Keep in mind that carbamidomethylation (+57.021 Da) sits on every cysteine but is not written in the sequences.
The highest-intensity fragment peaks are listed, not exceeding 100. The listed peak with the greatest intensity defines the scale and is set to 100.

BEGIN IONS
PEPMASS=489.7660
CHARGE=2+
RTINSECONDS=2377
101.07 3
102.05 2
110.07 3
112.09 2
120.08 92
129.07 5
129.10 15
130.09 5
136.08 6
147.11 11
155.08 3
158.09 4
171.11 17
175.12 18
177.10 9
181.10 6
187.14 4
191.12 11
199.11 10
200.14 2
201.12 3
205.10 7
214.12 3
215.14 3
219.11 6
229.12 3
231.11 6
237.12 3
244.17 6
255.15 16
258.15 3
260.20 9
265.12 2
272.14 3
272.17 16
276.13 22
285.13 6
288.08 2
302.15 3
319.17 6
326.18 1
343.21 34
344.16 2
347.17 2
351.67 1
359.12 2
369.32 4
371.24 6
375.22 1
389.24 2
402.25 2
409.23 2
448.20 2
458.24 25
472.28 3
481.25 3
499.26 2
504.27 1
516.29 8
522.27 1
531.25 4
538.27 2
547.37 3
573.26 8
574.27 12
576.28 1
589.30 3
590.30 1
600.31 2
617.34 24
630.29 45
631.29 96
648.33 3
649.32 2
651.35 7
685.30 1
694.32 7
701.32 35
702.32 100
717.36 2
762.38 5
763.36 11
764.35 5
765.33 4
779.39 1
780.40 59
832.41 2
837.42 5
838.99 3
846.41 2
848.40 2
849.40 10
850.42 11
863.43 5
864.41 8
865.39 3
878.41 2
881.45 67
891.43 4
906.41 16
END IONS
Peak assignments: imm(Q) = 101.07 | imm(E) = 102.05 | imm(F) = 120.08 | y1-H2O = 129.10 | y1-NH3 = 130.09 | y1 = 147.11 | b2 = 200.14 | y2-H2O = 258.15 | y3 = 389.24 | b4-NH3 = 458.24 | p-NH3++ = 481.25 | y4 = 504.27 | b5-NH3 = 573.26 | b5 = 590.30 | y6 = 779.39 | b7 = 832.41
Proposed peptides:
1. KAQFDLEK, 99%
Molecular formula: C44H71N11O14; Error: -0.8 ppm; Matched intensity: 17%; Bond coverage: 4 of 7; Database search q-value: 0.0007; Neutral mass: 977.517 Da

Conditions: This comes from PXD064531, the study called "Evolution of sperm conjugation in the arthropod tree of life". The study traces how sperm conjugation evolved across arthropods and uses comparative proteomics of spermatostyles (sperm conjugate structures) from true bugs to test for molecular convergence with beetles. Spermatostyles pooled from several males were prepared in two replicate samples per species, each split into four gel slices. Experimental condition: organism: Cuerna striata; material: spermatostyles (pooled from several males); extract: SDS-PAGE gel slice, in-gel tryptic digest; fraction: gel slice 2. The protein sample was treated with trypsin for digestion. Acquisition instrument: Orbitrap Fusion Lumos.